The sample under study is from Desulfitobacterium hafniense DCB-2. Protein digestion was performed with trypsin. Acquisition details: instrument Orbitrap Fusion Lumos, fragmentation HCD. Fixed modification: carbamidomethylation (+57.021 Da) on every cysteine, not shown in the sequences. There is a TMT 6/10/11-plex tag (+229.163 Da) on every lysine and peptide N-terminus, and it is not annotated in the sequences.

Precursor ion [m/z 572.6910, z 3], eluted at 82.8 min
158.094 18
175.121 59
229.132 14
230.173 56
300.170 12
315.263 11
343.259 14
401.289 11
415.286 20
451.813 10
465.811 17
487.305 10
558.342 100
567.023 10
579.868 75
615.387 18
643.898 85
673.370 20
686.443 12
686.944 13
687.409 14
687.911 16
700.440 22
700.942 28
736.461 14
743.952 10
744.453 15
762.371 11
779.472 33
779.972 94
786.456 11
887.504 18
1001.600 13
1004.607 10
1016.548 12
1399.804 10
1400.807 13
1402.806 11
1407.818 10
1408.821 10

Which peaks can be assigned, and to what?
y1 175.121
y5 487.305
y6 558.342
y7 673.370
y8 786.456
y9 887.504
y10 1016.548
y11²⁺ 687.409
b1 343.259
b3²⁺ 415.286
b4²⁺ 465.811
b6²⁺ 579.868
b7²⁺ 615.387
b8²⁺ 643.898
b9²⁺ 700.440
y1-NH3 158.094
y2-NH3 229.132
y3-NH3 300.170
a1 315.263
cleaved tag 230.173
y11²⁺+i 687.911
b9²⁺+i 700.942

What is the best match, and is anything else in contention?
* LKETLDAGLAAR (0.99)